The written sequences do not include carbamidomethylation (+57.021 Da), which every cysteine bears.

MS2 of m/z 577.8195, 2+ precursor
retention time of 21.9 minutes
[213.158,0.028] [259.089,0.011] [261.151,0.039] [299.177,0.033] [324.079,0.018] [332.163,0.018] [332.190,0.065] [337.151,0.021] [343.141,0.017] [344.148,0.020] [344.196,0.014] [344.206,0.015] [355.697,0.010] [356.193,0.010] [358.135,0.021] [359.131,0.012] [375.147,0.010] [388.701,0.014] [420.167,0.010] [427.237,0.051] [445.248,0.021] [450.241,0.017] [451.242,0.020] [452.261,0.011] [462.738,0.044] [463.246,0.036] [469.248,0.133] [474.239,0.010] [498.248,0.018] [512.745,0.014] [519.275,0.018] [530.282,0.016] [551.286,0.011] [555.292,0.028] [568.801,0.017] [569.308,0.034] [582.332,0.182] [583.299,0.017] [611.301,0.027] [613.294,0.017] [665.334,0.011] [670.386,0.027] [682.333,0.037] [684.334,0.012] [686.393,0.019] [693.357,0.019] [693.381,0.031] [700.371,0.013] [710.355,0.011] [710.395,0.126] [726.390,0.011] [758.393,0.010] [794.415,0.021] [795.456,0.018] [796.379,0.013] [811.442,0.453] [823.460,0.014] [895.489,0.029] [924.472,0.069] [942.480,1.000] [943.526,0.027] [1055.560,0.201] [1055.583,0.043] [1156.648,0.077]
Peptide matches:
1. VIMTQLHAGGK (prob. 99%)
Molecular formula: C50H87N15O14S; Mass error: -2.9 ppm; Share of listed intensity explained: 76%; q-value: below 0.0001; From protein: DNA gyrase subunit B (gyrB, B8GXQ0); Position in protein: 98-108; Taxon: Caulobacter vibrioides
Matched peaks: 261.151 y3 +GGK; 332.190 y4 +A; 469.248 y5 +H; 582.332 y6 +L; 710.395 y7 +Q; 355.697 y7++; 811.442 y8 +T; 942.480 y9 +M; 1055.560 y10 +I; 213.158 b2 +VI; 344.196 b3 +M; 445.248 b4 +T; 686.393 b6 +QL; 823.460 b7 +H; 693.357 y7-NH3; 794.415 y8-NH3; 924.472 y9-H2O; 462.738 y9-H2O++; 519.275 y10-H2O++; 427.237 b4-H2O; 555.292 b5-H2O; 569.308 precursor-NH3++; 450.241 int. QLHA; 474.239 int. IMTQ

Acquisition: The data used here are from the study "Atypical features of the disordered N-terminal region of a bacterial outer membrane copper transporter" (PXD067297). The sample is from Caulobacter vibrioides NA1000. Sample details: strain: NA1000; medium: PYE. Digestion: trypsin. MS instrument: timsTOF Pro.